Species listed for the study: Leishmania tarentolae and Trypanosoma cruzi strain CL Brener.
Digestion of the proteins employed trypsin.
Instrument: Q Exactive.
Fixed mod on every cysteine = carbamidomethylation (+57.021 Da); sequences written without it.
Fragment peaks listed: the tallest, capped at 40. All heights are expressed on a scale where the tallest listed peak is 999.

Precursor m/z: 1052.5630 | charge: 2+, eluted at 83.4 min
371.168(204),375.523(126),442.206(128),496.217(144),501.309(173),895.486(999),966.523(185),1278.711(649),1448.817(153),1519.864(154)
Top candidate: NQQAAAAAVAAAVAPPAEPEKK selected as M+1
Posterior probability: 90%
Chemical formula: C91H151N27O30 | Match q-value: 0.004 | Protein match: Eukaryotic translation initiation factor 5, putative (Tc00.1047053504119.10, Q4CSE1) | Position in protein: 176-197
Fragment matches: y4 = 501.309; y8 = 895.486; y9 = 966.523; y13 = 1278.711; y15 = 1448.817; y16 = 1519.864; b3 = 371.168; b4 = 442.206; b5-NH3 = 496.217